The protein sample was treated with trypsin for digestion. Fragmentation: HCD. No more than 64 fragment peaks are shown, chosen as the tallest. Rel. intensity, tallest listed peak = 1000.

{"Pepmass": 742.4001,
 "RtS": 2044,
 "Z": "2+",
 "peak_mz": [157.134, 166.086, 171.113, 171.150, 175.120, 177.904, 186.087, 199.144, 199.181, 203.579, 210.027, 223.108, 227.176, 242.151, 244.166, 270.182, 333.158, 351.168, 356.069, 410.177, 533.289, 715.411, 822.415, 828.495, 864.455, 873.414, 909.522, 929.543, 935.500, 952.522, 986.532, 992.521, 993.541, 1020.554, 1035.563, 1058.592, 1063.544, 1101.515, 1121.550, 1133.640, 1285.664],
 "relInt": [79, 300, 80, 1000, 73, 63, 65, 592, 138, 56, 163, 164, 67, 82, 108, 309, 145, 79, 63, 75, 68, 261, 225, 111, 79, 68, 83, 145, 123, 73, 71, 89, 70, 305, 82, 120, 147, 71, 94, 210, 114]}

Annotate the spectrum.
166.086 [y1 +F], 223.108 [y2 +G], 351.168 [y3 +Q], 873.414 [y8], 1101.515 [y10 +DL], 1285.664 [y12 +AI], 199.144 [b2 +VV], 270.182 [b3 +A], 1020.554 [b10], 1133.640 [b11 +I], 333.158 [y3-H2O], 171.150 [a2], 171.113 [int. VA], 186.087 [int. GQ], 242.151 [int. QI], 410.177 [int. HSGQ]

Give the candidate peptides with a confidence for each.
VVAIDLHSGQIQGF (99%)

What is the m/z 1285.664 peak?
For m/z 1285.664, the assignment is y12: the last 12 residues (AIDLHSGQIQGF), charge 1+.

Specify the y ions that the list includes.
y1, y2, y3, y8, y10 and y12.

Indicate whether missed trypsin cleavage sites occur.
None present.